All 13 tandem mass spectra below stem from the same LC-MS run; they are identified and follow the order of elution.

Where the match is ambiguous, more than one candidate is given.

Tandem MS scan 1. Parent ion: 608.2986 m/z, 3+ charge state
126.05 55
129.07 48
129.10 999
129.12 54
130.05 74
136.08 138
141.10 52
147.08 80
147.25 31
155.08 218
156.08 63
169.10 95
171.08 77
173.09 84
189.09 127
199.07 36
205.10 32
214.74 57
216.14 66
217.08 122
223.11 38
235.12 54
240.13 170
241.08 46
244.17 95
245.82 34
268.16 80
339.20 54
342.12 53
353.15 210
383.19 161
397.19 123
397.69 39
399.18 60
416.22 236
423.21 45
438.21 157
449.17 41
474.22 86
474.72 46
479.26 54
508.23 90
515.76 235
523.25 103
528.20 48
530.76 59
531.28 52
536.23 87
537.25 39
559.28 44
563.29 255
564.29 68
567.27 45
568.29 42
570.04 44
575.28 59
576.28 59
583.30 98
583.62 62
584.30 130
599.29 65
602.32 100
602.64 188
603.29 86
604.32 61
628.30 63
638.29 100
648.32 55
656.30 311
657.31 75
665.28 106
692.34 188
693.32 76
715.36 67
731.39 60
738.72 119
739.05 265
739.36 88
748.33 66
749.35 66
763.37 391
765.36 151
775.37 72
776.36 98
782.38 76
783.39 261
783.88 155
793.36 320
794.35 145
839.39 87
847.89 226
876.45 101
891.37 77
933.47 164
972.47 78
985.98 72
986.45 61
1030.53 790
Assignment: KESSSHHPGIAEFPSRG
Match confidence: 99%
Formula: C78H119N25O26
Taxon: Homo sapiens
Stretches of unproven order: S4-H6, P14-G17
Peak assignments: b3++ = 173.09, b2-H2O+ = 240.13, internal-PGI = 268.16, internal-PGIA = 339.20, b7++ = 397.19, y4+ = 416.22, b9++ = 474.22, y10++ = 515.76, b10++ = 530.76, y5+ = 563.29, y11-H2O++ = 575.28, y11++ = 584.30, b6-H2O+ = 638.29, b6+ = 656.30, y6+ = 692.34, y7+ = 763.37, a7+ = 765.36, y15++ = 783.39, b7+ = 793.36, y16-NH3++ = 839.39, y16++ = 847.89, y8+ = 876.45, y9+ = 933.47, y10+ = 1030.53

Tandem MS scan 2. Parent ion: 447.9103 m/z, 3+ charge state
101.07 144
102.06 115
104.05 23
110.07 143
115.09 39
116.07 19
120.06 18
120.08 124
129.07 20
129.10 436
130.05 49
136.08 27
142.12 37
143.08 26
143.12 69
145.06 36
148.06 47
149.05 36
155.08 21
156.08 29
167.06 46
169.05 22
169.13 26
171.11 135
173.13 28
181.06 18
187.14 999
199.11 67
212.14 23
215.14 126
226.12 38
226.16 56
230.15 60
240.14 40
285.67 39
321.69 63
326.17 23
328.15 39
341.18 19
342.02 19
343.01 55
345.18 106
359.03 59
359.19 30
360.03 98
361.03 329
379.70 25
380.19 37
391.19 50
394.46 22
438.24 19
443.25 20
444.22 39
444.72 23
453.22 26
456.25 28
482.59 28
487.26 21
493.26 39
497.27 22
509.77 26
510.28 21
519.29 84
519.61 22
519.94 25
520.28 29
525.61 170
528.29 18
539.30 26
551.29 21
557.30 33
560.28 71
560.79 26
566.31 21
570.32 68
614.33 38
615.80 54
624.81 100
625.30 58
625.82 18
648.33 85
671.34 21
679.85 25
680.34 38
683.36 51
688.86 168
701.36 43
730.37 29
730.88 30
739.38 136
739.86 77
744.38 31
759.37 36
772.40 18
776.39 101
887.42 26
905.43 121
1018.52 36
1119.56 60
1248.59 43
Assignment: SGPKPFSAPKPQT
Match confidence: 90%
Formula: C61H96N16O18
Taxon: Homo sapiens
Stretches of unproven order: S1-G2, P3-F6, P9-K10, P11-Q12
Peak assignments: immonium Q = 101.07, y1-H2O+ = 102.06, y1+ = 120.06, immonium F = 120.08, b2+ = 145.06, y5++ = 285.67, y3+ = 345.18, y4-NH3+ = 456.25, y5+ = 570.32, b6+ = 614.33, b7+ = 701.36, b8+ = 772.40
Likely also present: TLPTKETIEQEKRSE (4+), giving y1+ = 148.06, b2+ = 215.14, y3+ = 391.19, y4+ = 519.29, y5+ = 648.33, y6+ = 776.39, y7+ = 905.43, y8+ = 1018.52, y9+ = 1119.56

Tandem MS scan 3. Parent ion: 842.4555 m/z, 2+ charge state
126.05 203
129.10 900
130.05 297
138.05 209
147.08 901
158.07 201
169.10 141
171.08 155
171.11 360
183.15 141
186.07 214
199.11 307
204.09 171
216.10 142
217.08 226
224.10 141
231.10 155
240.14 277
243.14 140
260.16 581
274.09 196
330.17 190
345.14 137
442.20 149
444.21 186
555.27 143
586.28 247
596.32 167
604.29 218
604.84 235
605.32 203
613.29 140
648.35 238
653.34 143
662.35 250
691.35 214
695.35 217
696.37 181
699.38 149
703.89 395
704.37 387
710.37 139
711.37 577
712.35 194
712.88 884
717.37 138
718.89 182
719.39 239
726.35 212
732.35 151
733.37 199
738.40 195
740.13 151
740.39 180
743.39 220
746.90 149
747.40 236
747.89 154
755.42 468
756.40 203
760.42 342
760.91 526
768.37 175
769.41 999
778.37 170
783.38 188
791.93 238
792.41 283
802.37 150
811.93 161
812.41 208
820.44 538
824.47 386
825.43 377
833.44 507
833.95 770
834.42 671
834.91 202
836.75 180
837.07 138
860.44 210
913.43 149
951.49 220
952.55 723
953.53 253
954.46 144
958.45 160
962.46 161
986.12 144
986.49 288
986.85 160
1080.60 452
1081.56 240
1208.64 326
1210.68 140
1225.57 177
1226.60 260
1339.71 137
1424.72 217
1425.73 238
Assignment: TPENLRLKQQSELQ
Match confidence: 99%
Formula: C71H122N22O25
Taxon: Homo sapiens
Stretches of unproven order: E3-N4
Peak assignments: y1-NH3+ = 130.05, y1+ = 147.08, a2+ = 171.11, b2+ = 199.11, internal-QS = 216.10, y2-NH3+ = 243.14, y2+ = 260.16, b4+ = 442.20, b5+ = 555.27, y5-H2O+ = 586.28, b10-NH3++ = 596.32, y5+ = 604.29, b10++ = 604.84, b11++ = 648.35, b12-H2O++ = 703.89, b12-NH3++ = 704.37, b6+ = 711.37, b12++ = 712.88, y6+ = 732.35, b13-H2O++ = 760.42, b13-NH3++ = 760.91, b13++ = 769.41, y13++ = 791.93, b7+ = 824.47, p-H2O++ = 833.44, p-NH3++ = 833.95, y7+ = 860.44, b8+ = 952.55, b9+ = 1080.60, y11-NH3+ = 1339.71, b12+ = 1424.72, b12+ isotope = 1425.73

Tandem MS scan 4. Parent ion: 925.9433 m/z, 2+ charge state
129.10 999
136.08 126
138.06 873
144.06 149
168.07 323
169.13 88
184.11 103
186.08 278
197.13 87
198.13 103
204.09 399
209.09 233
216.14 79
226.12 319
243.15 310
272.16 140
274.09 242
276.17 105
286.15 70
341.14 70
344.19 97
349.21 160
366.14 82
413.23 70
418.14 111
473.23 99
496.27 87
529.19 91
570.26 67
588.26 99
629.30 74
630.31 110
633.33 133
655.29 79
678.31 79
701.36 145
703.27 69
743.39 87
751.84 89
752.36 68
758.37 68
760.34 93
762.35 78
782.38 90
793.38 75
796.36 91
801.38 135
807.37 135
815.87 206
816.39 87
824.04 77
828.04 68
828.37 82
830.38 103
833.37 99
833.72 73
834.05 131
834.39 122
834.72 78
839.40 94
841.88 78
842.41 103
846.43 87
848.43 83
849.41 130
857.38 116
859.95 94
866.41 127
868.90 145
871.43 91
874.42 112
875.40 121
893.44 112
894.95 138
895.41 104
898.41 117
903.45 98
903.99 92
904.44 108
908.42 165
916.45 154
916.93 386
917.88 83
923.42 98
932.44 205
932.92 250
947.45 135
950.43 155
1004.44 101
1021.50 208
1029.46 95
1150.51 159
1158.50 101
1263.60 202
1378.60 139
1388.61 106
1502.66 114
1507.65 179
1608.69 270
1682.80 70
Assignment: NKTEDLEATSEHFKTT
Match confidence: 98%
Formula: C78H123N21O31
Taxon: Homo sapiens
Stretches of unproven order: N1-K2, A8-T9, S10-E11, K14-T15
Peak assignments: b2-NH3+ = 226.12, b2+ = 243.15, b3+ = 344.19, y3+ = 349.21, internal-HFK = 413.23, b4+ = 473.23, y4+ = 496.27, b5-H2O+ = 570.26, b5+ = 588.26, y5+ = 633.33, b12++ = 678.31, b6+ = 701.36, b13++ = 751.84, y14-NH3++ = 796.36, b14-NH3++ = 807.37, b7+ = 830.38, y7+ = 849.41, b15++ = 866.41, p-H2O++ = 916.93, y8-H2O+ = 932.44, y9+ = 1021.50, y11+ = 1263.60, b13+ = 1502.66

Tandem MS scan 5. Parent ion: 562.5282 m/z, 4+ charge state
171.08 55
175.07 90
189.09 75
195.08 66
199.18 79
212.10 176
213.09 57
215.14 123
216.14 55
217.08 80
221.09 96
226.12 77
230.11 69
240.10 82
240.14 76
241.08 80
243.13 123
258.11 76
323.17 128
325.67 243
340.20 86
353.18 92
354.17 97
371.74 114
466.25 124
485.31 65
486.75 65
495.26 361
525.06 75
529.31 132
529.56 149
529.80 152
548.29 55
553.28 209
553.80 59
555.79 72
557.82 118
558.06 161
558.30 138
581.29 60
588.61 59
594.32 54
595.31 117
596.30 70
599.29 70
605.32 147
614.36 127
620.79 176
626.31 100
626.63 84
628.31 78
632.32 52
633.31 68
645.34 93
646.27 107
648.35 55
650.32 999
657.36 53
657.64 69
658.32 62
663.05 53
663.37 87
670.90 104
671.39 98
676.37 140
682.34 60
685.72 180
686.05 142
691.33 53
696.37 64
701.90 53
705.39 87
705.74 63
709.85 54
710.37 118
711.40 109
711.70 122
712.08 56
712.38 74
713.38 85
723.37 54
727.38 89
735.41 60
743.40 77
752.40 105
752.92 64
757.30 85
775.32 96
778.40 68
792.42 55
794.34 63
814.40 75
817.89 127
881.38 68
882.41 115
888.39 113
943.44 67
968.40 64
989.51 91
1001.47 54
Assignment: QEILESEEKGDPNKPSGFRS
Match confidence: 99%
Formula: C95H151N27O36
Taxon: Homo sapiens
Stretches of unproven order: Q1-E2, S6-E7, G10-D11, P12-K14, S16-S20
Peak assignments: a2+ = 230.11, b2-H2O+ = 240.10, b2-NH3+ = 241.08, b2+ = 258.11, y6++ = 325.67, internal-PNK = 340.20, b3-H2O+ = 353.18, b3-NH3+ = 354.17, y9-NH3++ = 486.75, y9++ = 495.26, y5+ = 553.28, y11++ = 581.29, y16+++ = 588.61, b5-H2O+ = 595.31, b5-NH3+ = 596.30, b11-H2O++ = 620.79, y17+++ = 626.31, y6-H2O+ = 632.32, y6-NH3+ = 633.31, y12++ = 645.34, y6+ = 650.32, b6-H2O+ = 682.34, y13++ = 709.85, y15++ = 817.89, y16++ = 882.41, y9+ = 989.51

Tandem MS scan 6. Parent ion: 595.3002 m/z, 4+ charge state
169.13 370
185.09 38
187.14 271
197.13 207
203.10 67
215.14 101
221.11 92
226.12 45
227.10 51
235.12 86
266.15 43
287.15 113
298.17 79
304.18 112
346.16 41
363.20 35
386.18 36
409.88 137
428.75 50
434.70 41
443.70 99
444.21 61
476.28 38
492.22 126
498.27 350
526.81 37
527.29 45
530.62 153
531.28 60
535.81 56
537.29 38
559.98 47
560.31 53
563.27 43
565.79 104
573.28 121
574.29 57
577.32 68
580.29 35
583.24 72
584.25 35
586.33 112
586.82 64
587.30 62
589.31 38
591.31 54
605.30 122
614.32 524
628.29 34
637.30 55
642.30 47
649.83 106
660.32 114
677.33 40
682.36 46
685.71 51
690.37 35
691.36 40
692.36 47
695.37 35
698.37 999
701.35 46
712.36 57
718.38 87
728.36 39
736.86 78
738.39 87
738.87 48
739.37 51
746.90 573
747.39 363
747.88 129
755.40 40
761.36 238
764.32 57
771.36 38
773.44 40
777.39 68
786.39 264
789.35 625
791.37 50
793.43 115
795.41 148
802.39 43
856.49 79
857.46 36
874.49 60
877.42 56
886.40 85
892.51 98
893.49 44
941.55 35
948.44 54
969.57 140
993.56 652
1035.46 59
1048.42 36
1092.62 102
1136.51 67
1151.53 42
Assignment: FRPGDSEPPPAPGAQRAQMGRVG
Match confidence: 99%
Formula: C101H160N34O31S
Taxon: Homo sapiens
Stretches of unproven order: F1-R2, P3-D5, A14-R16, A17-G23
Peak assignments: b4-NH3++ = 221.11, internal-APG = 226.12, internal-EP = 227.10, internal-PPA = 266.15, b5++ = 287.15, b2+ = 304.18, internal-PPPA = 363.20, b7-H2O++ = 386.18, y12+++ = 409.88, b8-H2O++ = 434.70, b8++ = 443.70, b9++ = 492.22, y15+++ = 498.27, y16+++ = 530.62, y10++ = 537.29, y11++ = 565.79, b5+ = 573.28, internal-PGDSEP = 583.24, y12++ = 614.32, b6-H2O+ = 642.30, y13++ = 649.83, b6+ = 660.32, y14++ = 698.37, y7-NH3+ = 701.35, y7+ = 718.38, y15-NH3++ = 738.39, y15++ = 746.90, a7+ = 761.36, b7+ = 789.35, y16++ = 795.41, y8-NH3+ = 857.46, b8+ = 886.40, b11+ = 1151.53

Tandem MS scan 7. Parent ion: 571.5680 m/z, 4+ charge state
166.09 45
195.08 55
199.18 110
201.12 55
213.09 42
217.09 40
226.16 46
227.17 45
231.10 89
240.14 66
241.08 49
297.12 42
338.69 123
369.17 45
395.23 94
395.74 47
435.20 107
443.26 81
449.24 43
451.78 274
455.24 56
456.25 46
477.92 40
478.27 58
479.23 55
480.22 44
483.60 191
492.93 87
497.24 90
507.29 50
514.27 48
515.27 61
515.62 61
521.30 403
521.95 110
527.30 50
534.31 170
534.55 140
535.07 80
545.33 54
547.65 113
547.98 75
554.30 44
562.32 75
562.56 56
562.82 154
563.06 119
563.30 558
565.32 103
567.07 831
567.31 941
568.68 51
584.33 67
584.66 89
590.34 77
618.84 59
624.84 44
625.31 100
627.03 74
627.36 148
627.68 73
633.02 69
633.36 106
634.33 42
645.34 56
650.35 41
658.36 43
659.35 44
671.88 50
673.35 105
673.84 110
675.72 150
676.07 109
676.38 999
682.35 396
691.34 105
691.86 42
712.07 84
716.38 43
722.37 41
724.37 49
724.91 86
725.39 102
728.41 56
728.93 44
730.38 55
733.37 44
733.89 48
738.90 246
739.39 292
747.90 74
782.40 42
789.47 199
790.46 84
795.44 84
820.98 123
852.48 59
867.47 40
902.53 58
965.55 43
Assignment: EEKQQPLREKDIIIKREM
Match confidence: 99%
Formula: C98H171N29O31S
Taxon: Homo sapiens
Stretches of unproven order: P6-D11, R16-E17
Peak assignments: internal-II-CO = 199.18, internal-II = 227.17, a2+ = 231.10, b2-H2O+ = 241.08, y5++ = 338.69, b3-H2O+ = 369.17, y6++ = 395.23, y3+ = 435.20, y7-NH3++ = 443.26, y7++ = 451.78, b4-H2O+ = 497.24, y13+++ = 547.65, y4+ = 563.30, p-H2O++++ = 567.07, p-NH3++++ = 567.31, y14+++ = 590.34, b10-H2O++ = 624.84, y15+++ = 633.02, y5-H2O+ = 658.36, y5-NH3+ = 659.35, y16+++ = 675.72, y5+ = 676.38, b11-H2O++ = 682.35, b11++ = 691.34, b17+++ = 712.07, b12-H2O++ = 738.90, b12-NH3++ = 739.39, b12++ = 747.90, y6+ = 789.47, b13-H2O++ = 795.44, y13++ = 820.98, b14-NH3++ = 852.48, y7+ = 902.53

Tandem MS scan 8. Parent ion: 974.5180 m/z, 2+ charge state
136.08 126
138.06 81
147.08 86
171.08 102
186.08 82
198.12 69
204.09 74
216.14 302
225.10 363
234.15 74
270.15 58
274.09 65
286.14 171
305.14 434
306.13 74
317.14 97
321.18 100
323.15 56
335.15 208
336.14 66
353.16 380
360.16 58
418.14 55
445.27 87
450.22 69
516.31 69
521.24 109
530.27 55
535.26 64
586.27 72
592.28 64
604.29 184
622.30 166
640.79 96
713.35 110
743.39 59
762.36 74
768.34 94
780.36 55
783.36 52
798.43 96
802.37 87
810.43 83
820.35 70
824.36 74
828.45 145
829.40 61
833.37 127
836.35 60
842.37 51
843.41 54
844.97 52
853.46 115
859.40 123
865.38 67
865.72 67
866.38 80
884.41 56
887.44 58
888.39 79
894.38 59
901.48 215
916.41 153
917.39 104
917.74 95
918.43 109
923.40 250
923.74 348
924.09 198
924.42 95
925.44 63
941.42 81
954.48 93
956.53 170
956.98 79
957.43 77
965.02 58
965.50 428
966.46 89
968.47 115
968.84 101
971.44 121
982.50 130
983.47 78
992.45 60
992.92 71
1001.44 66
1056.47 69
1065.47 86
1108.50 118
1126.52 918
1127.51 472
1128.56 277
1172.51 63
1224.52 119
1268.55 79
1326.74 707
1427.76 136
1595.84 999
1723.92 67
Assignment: HSQPATPTPLQSRTSIVQ
Match confidence: 90%
Formula: C83H138N26O28
Taxon: Homo sapiens
Stretches of unproven order: H1-S2, P4-A5, P7-V17
Peak assignments: y1+ = 147.08, b2+ = 225.10, b3-H2O+ = 335.15, b3+ = 353.16, b9-H2O++ = 450.22, b5+ = 521.24, b6-H2O+ = 604.29, b6+ = 622.30, b14-NH3++ = 743.39, y15++ = 798.43, b8-H2O+ = 802.37, y16-H2O++ = 853.46, b17++ = 901.48, p-H2O++ = 965.50, y12+ = 1326.74, y13+ = 1427.76, y16+ = 1723.92

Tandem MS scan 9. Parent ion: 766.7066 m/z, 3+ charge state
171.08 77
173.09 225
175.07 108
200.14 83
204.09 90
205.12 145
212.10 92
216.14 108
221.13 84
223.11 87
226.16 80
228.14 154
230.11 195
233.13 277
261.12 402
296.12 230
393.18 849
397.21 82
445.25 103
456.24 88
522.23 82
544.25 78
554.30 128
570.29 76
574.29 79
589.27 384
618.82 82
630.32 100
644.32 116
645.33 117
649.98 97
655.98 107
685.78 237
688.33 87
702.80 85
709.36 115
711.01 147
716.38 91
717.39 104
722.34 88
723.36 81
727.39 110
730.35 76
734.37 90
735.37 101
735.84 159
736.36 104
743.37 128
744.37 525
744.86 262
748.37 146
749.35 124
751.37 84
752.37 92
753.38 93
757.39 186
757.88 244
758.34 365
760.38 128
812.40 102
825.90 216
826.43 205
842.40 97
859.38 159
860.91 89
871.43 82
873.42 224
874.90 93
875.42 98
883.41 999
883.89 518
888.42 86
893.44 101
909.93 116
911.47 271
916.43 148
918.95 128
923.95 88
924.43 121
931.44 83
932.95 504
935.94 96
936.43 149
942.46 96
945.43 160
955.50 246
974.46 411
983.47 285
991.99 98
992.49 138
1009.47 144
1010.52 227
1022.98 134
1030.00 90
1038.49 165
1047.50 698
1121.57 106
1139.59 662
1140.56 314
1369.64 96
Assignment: VQKDRMDKNASTFEDVTQVS
Match confidence: 90%
Formula: C95H156N28O36S
Taxon: Homo sapiens
Stretches of unproven order: V1-Q2, K3-D7, K8-T12, F13-E14, V19-S20
Peak assignments: a2+ = 200.14, y2+ = 205.12, b2+ = 228.14, b13-H2O++ = 752.37, b14++ = 825.90, b7+ = 873.42, b15-NH3++ = 874.90, b15++ = 883.41, b16-H2O++ = 923.95, y8+ = 924.43, b16++ = 932.95, b17-H2O++ = 974.46, b17++ = 983.47, b18-H2O++ = 1038.49, b18++ = 1047.50

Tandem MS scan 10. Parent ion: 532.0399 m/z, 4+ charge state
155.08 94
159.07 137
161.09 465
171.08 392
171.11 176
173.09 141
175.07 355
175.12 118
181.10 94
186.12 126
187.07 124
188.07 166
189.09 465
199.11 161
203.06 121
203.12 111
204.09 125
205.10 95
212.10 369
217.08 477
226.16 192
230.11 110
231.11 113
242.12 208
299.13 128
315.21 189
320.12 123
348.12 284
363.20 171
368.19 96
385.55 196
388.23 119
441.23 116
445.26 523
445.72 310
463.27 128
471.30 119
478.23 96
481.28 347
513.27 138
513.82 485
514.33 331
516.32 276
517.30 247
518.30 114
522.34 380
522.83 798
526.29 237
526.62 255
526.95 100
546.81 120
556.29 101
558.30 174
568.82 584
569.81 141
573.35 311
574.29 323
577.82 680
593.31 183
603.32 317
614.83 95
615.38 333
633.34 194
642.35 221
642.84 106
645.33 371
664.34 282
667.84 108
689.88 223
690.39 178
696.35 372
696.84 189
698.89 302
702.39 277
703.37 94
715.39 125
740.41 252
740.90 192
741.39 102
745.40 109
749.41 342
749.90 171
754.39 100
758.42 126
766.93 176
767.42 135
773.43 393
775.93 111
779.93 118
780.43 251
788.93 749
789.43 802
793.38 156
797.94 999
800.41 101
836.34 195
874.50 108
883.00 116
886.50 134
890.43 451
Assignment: TSATGLPTLEPAPVRRDRST
Match confidence: 99%
Formula: C89H153N29O31
Taxon: Homo sapiens
Stretches of unproven order: T1-S2, A3-T4, G5-L6, P11-P13, V14-R16, R18-T20
Peak assignments: a2+ = 161.09, b2-H2O+ = 171.08, b2+ = 189.09, internal-ATG-H2O = 212.10, internal-ATG = 230.11, b3-H2O+ = 242.12, y3+ = 363.20, y10+++ = 385.55, y7++ = 445.26, y4+ = 478.23, b6-H2O+ = 513.27, y10-H2O++ = 568.82, y10++ = 577.82, y11-H2O++ = 633.34, y11++ = 642.35, y12-H2O++ = 689.88, y12++ = 698.89, y13-H2O++ = 740.41, y13-NH3++ = 740.90, y13++ = 749.41, y14-H2O++ = 788.93, y14-NH3++ = 789.43, y14++ = 797.94, y16++ = 883.00

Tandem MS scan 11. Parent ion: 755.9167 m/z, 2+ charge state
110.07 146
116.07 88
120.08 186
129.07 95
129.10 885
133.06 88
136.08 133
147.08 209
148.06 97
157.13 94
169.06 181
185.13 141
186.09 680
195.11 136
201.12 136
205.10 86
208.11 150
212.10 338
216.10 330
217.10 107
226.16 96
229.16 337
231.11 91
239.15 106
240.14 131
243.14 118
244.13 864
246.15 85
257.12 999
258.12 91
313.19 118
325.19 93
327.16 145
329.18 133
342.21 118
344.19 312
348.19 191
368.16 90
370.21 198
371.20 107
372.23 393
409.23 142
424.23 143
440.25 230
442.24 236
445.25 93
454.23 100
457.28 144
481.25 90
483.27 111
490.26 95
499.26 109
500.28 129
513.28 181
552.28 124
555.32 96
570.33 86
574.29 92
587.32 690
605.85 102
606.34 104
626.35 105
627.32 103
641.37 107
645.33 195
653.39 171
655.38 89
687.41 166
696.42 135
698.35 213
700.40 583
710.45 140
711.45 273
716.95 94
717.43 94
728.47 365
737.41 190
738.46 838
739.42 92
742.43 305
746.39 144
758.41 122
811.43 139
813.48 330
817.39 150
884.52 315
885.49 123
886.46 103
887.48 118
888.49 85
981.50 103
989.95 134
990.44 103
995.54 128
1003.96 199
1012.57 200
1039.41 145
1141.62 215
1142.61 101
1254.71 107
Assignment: GQALEQAIISQKPQ
Match confidence: 99%
Formula: C65H111N19O22
Taxon: Homo sapiens
Stretches of unproven order: G1-Q2
Peak assignments: y1-H2O+ = 129.07, y1+ = 147.08, b2-NH3+ = 169.06, b2+ = 186.09, y2+ = 244.13, b3+ = 257.12, internal-QAL = 313.19, a4+ = 342.21, internal-SQK = 344.19, b4+ = 370.21, y3+ = 372.23, internal-ISQK = 457.28, b5-H2O+ = 481.25, b5+ = 499.26, y4+ = 500.28, y5+ = 587.32, b7+ = 698.35, y6+ = 700.40, b8+ = 811.43, y7+ = 813.48, y8+ = 884.52, y9-NH3+ = 995.54, y9+ = 1012.57, y10+ = 1141.62, y11+ = 1254.71

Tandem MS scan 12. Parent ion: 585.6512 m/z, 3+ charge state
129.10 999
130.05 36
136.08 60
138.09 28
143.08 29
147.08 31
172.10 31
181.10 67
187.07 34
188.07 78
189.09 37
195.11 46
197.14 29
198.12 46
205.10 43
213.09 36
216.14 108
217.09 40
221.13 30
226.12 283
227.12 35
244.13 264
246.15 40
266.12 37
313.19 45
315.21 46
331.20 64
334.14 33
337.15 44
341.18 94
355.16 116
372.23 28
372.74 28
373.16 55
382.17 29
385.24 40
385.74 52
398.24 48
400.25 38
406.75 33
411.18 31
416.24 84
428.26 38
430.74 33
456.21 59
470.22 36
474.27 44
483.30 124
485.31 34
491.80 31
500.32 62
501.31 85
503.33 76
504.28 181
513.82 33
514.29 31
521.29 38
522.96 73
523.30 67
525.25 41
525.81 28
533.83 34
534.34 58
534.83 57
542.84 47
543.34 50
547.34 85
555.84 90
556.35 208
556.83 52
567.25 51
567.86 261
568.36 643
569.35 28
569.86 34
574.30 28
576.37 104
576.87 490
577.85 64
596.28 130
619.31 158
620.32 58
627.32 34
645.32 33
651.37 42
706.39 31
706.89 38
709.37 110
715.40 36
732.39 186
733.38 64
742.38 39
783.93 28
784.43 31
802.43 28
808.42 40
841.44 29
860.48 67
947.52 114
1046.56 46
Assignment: STHQAAIVSKIDSRLE
Match confidence: 99%
Formula: C74H127N23O26
Taxon: Homo sapiens
Stretches of unproven order: S1-T2, S13-E16
Peak assignments: y1-H2O+ = 130.05, b2+ = 189.09, y4-NH3++ = 244.13, y7++ = 430.74, y8++ = 474.27, y4+ = 504.28, y14+++ = 522.96, b5+ = 525.25, b6+ = 596.28, y5+ = 619.31, y12++ = 651.37, y13-H2O++ = 706.39, y13-NH3++ = 706.89, b7+ = 709.37, y13++ = 715.40, y6+ = 732.39, y14++ = 783.93, y14++ isotope = 784.43, b8+ = 808.42, y7+ = 860.48, y8+ = 947.52, y9+ = 1046.56

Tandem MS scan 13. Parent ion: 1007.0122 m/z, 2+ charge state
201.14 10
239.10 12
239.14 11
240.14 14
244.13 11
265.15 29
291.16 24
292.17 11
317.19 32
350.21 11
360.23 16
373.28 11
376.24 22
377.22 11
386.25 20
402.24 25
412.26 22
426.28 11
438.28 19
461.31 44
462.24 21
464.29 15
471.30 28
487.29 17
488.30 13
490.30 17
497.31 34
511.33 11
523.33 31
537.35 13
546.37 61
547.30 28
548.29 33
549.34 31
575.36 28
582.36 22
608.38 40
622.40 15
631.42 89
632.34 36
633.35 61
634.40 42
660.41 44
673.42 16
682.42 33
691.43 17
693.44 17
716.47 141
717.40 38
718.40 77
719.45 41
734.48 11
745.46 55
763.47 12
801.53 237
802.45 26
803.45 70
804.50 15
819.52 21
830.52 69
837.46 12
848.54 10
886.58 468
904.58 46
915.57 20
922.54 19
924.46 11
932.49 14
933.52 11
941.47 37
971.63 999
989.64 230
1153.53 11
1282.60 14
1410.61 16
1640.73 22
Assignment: (ac)-AAPEERDLTQEQTEKLL
Match confidence: 90%
Formula: C85H141N23O33
Taxon: Homo sapiens
Stretches of unproven order: A1-L8, T9-Q10, Q12-E14, K15-L16
Peak assignments: y3+ = 373.28, b8+ = 924.46, b16++ = 941.47, b10+ = 1153.53, b11+ = 1282.60, b14+ = 1640.73

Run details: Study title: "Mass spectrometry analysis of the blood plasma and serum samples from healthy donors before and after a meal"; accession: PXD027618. Taxonomy: Homo sapiens. Healthy donors gave serum before a meal and 3, 5, 7 and 9 h after a meal to follow how microbiota-derived (non-human) peptides in the bloodstream change over time after food intake. Serum peptidomes were searched against a combined human and human-microbiota protein database. Sample conditions: material: blood serum; clinical group: healthy; extract: endogenous peptides (below 10 kDa ultrafiltrate, C18 desalted). No digest: the peptides were measured without adding a protease. The instrument in this experiment was Q Exactive HF.